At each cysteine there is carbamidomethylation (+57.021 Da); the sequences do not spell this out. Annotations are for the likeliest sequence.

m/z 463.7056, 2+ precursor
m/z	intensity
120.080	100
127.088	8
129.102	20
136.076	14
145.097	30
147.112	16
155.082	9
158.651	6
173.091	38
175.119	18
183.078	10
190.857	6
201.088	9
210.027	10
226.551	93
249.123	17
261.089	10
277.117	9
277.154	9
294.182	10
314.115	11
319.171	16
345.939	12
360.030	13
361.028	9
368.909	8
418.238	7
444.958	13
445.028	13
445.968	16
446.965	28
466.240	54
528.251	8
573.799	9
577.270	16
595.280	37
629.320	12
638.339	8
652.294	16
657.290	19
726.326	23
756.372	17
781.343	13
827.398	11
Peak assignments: 120.080 [F immonium], 173.091 [a2+], 175.119 [y1+], 183.078 [b2-H2O+], 201.088 [b2+], 314.115 [b3-H2O+], 319.171 [y3+], 466.240 [y4+], 577.270 [y5-H2O+], 595.280 [y5+], 726.326 [y6+]
Candidate sequences:
#1 EAMEFSGR (confident)
PTMs: none; Formula: C38H59N11O14S; Theoretical neutral mass: 925.3964 Da; Intensity explained: 40%; Bond coverage: 5 of 7; Precursor neutral mass: 925.397 Da; Residues whose order the peaks leave open: E1-A2, S6-G7

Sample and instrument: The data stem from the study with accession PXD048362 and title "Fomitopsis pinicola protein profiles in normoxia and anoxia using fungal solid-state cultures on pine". The sample analysed here came from Fomitopsis pinicola. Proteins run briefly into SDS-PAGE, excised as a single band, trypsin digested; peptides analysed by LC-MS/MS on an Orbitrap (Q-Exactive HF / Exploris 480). Peptides were produced with trypsin as the protease. For these measurements the instrument was Orbitrap Exploris 480.